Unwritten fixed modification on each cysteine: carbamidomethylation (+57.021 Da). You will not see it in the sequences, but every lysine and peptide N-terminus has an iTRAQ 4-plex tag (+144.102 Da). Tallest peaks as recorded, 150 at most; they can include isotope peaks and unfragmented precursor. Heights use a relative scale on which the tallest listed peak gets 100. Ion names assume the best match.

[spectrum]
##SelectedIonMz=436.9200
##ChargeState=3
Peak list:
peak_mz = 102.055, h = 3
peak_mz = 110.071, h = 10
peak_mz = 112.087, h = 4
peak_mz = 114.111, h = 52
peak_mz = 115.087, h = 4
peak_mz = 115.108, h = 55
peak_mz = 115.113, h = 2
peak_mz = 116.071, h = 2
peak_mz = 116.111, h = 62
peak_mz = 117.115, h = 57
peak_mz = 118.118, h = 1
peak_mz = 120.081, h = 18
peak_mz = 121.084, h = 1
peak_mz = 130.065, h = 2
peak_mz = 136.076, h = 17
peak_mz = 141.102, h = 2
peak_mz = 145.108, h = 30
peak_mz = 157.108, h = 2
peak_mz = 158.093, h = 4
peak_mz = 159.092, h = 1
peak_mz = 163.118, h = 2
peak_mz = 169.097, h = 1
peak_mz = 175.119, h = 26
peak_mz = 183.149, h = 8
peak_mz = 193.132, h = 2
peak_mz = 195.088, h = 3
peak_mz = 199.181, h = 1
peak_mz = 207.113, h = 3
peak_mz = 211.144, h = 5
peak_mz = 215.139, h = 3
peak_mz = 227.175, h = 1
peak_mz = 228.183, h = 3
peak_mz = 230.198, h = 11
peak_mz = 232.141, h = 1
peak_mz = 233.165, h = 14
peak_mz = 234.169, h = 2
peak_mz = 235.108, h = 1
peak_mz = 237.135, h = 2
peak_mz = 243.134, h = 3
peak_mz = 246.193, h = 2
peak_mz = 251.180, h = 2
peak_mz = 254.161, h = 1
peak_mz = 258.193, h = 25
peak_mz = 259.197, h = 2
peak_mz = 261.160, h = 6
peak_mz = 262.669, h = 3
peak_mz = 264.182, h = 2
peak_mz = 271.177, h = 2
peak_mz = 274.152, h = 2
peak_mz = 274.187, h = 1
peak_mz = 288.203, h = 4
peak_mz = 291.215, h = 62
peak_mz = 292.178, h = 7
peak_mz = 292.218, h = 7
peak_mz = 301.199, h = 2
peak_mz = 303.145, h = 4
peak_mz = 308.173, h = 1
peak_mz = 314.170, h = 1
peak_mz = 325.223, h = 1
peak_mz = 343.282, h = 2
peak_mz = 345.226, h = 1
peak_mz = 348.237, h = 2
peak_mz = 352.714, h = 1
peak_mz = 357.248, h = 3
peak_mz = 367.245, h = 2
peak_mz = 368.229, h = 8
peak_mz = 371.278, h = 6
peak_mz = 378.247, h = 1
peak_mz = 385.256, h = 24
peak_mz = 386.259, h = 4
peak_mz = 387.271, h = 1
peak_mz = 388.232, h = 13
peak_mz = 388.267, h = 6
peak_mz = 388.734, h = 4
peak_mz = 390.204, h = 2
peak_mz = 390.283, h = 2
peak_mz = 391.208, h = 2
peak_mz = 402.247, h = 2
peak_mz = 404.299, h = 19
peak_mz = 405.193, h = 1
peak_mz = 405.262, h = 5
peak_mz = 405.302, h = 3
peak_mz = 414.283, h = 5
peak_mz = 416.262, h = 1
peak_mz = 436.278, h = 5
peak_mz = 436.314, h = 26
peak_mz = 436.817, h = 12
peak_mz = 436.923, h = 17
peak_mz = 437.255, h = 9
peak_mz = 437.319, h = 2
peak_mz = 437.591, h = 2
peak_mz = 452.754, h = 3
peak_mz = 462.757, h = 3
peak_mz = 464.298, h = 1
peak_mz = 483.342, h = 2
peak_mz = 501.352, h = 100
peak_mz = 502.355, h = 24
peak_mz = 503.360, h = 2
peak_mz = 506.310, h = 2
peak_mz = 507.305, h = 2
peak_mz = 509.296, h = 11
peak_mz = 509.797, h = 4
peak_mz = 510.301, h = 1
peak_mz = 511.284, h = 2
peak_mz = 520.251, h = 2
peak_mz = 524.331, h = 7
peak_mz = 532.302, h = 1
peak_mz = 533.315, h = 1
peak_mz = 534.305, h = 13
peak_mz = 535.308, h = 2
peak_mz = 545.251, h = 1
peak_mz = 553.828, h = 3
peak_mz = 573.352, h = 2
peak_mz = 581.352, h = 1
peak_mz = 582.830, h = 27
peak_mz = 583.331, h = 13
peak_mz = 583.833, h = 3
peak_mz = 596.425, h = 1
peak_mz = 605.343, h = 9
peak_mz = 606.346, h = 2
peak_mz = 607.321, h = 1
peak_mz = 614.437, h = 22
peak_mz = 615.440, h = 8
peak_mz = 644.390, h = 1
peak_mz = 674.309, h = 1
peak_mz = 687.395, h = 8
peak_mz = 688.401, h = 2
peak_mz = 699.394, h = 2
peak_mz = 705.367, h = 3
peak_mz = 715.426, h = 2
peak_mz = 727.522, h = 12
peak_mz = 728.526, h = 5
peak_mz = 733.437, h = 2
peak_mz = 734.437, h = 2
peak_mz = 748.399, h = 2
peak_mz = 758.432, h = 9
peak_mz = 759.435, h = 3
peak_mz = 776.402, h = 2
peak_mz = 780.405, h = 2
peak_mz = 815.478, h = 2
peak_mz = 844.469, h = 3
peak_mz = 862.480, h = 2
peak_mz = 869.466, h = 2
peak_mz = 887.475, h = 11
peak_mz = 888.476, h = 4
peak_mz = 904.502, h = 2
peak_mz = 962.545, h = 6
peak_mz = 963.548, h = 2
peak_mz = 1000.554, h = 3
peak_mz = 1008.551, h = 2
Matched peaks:
- 175.12: y1 +R
- 288.20: y2 +I
- 385.26: y3 +P
- 193.13: y3(2+)
- 352.71: y5(2+) +YR
- 388.23: y6(2+) +A
- 904.50: y7 +E
- 452.75: y7(2+)
- 509.30: y8(2+) +L
- 292.18: b1 +F
- 405.26: b2 +L
- 534.31: b3 +E
- 605.34: b4 +A
- 462.76: b6(2+) +YR
- 511.28: b7(2+) +P
- 157.11: y1-H2O
- 158.09: y1-NH3
- 367.25: y3-H2O
- 368.23: y3-NH3
- 524.33: y4-NH3
- 262.67: y4-NH3(2+)
- 687.40: y5-NH3
- 758.43: y6-NH3
- 887.48: y7-NH3
- 1000.55: y8-NH3
- 264.18: a1
- 506.31: a3
- 436.92: precursor(3+)
- 314.17: internal-LEA
- 391.21: internal-AYR
- 520.25: internal-EAYR
- 102.06: Imm-E
- 112.09: Imm-R-NH3
- 120.08: Imm-F
- 136.08: Imm-Y
- 145.11: intact tag
- 114.11: reporter
- 115.11: reporter
- 115.11: reporter
- 116.11: reporter
- 117.12: reporter
- 118.12: reporter+i
- 121.08: Imm-F+i
- 386.26: y3+i
- 388.73: y6(2+)+i
- 437.26: precursor(3+)+i
- 437.59: precursor(3+)+2i
- 509.80: y8(2+)+i
- 510.30: y8(2+)+2i
- 535.31: b3+i
- 606.35: b4+i
- 688.40: y5-NH3+i
- 759.44: y6-NH3+i
- 888.48: y7-NH3+i
First choice: FLEAYRPIR
Match confidence: 90%
Mods: only the fixed ones
Elemental formula: C59[13C]3H97N16[15N]O14
Mass error: -6.9 ppm
Protein: Transitional endoplasmic reticulum ATPase (Vcp, Q01853)
Residues: 139-147
Precursor neutral mass: 1307.738 Da
Termini: one end was not made by the enzyme
Residues the ladder does not order: Y5-R6

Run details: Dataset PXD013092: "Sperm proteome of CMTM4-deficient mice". In terms of species, the sample is from Mus musculus. Sample conditions: material: sperm; itraq mix: Cmtm4 knockout and wild type. The proteins underwent trypsin digestion. Measured on Q Exactive.